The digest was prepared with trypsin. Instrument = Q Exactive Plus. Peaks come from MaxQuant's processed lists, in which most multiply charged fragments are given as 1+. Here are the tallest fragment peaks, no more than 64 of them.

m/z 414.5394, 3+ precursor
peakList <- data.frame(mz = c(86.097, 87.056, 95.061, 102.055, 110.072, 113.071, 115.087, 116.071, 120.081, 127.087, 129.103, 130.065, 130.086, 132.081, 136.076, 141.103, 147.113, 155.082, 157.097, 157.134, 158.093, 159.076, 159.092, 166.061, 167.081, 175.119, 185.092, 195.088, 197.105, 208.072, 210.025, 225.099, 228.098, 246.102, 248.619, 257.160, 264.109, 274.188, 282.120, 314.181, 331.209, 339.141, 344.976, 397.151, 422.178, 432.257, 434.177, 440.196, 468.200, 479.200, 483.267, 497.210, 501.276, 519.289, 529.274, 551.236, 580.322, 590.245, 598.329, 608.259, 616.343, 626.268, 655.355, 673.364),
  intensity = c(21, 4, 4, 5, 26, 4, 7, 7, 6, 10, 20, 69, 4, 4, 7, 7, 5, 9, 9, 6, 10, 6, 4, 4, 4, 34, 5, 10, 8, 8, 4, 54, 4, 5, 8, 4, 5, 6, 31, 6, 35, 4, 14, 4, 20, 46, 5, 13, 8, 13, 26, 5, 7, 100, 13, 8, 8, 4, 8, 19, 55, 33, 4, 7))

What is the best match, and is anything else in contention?
SHGWTGPSTGVR - 0.99

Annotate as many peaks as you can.
  110.072 imm(H)
  127.087 internal-GP-CO
  129.103 internal-GV-CO
  155.082 internal-GP
  157.097 internal-GV
  158.093 y1-NH3
  159.076 internal-TG
  159.092 imm(W)
  167.081 internal-PS-H2O
  175.119 y1
  185.092 internal-PS
  195.088 internal-HG
  197.105 a2
  225.099 b2
  257.160 y2-NH3
  264.109 b3-H2O
  274.188 y2
  282.120 b3
  314.181 y3-NH3
  331.209 y3
  432.257 y4
  468.200 b4
  501.276 y5-H2O
  519.289 y5
  551.236 b5-H2O
  598.329 y6-H2O
  608.259 b6-H2O
  616.343 y6
  626.268 b6
  655.355 y7-H2O
  673.364 y7

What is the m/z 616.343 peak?
The signal at m/z 616.343 is annotated y6: the last 6 residues (PSTGVR), charge 1+.